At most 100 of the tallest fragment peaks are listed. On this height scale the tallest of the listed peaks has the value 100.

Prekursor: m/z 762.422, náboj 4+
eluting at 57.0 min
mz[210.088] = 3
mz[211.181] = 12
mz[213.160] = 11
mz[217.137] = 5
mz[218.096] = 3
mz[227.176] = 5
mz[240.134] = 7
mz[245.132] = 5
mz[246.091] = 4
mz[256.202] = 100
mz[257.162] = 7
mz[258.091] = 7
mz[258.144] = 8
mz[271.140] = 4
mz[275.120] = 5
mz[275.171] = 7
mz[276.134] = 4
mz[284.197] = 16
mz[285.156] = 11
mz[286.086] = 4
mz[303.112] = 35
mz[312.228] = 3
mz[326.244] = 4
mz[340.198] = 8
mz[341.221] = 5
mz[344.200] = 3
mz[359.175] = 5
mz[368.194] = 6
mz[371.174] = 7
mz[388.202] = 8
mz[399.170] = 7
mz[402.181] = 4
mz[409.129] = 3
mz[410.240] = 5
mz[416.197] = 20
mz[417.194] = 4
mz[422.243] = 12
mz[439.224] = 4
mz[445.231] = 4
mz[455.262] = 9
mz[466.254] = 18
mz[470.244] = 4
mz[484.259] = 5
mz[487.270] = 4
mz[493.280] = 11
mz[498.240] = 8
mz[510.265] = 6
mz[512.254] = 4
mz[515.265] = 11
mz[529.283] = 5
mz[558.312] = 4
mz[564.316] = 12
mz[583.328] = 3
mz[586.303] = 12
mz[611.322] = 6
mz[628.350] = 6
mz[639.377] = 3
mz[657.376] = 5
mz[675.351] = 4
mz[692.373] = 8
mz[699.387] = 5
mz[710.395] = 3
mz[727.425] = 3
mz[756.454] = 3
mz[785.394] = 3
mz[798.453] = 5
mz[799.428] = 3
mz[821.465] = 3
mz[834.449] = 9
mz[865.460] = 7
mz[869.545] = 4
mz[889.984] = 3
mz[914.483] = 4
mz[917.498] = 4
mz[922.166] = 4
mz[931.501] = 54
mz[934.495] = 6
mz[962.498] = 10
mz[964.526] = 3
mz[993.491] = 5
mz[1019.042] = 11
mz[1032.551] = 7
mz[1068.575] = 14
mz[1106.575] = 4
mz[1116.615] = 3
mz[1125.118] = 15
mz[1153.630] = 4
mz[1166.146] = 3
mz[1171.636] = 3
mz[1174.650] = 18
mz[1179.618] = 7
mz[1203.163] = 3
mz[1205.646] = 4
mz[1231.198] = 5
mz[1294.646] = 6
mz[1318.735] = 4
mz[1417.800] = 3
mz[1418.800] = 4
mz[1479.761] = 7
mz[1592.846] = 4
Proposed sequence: [Carbamidomethyl]-LLGNMIVIVLGHHLGKDFTPAAQAAFQK
Probability: 0.70
Other candidates: something else, probability 0.30
Observed mass: 3045.659 Da
Matched peaks: internal IV at 213.160; internal MI-CO at 217.137; internal NM-CO at 218.096; internal PAA at 240.134; internal MI at 245.132; internal NM at 246.091; a2 at 256.202; y2-H2O at 257.162; y2-NH3 at 258.144; internal AAQ at 271.140; y2 at 275.171; internal FQ at 276.134; b2 at 284.197; internal LGN at 285.156; internal GNM at 303.112; internal VIV at 312.228; internal IVI at 326.244; b3 at 341.221; internal MIV at 344.200; internal NMI at 359.175; internal PAAQ at 368.194; internal LGNM at 416.197; internal LGNM isotope at 417.194; y3 at 422.243; internal PAAQA at 439.224; internal LGHH at 445.231; b4 at 455.262; y9++ at 466.254; y4 at 493.280; internal PAAQAA at 510.265; a5 at 558.312; y5 at 564.316; b5 at 586.303; y6-NH3 at 675.351; y6 at 692.373; b6 at 699.387; b7 at 798.453; y8 at 834.449; y16++ at 865.460; y9-NH3 at 914.483; y9 at 931.501; y18++ at 962.498; y19++ at 1019.042; y10 at 1032.551; y20++ at 1068.575; y21++ at 1125.118; y22-NH3++ at 1166.146; y22++ at 1174.650; y11 at 1179.618; y23++ at 1231.198; y12 at 1294.646; y14 at 1479.761; y15 at 1592.846

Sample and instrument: Proteins were proteolysed with trypsin. Fragmentation mode: HCD.